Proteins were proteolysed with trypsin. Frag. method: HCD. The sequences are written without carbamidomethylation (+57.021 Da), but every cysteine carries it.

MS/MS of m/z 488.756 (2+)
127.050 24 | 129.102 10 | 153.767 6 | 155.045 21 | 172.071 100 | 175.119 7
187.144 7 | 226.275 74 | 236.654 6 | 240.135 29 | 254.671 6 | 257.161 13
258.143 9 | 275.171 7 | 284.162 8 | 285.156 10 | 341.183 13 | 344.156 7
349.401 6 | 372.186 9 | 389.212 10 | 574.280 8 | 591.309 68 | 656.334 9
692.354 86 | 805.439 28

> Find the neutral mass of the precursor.
M = (m/z − 1.00728) × 2 = 975.497 Da.

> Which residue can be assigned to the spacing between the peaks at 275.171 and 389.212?
It works out to 114.041, which fits asparagine (N) (residue mass 114.043).

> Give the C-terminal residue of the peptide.
K = lysine.

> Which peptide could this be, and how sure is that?
GNLTTTNQK, probability 0.99

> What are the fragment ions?
y2 (275.171); y3 (389.212); y5 (591.309); y6 (692.354); y7 (805.439); b2 (172.071); b3 (285.156); y1-18 (129.102); y2-17 (258.143); y3-17 (372.186); y5-17 (574.280); b2-17 (155.045); a3 (257.161); int(TNQ) (344.156)

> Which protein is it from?
DNA-directed RNA polymerase subunit beta'' (rpoC2, Q7PCJ6, Chlamydomonas reinhardtii), residues 1470 to 1478.

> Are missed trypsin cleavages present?
No missed sites.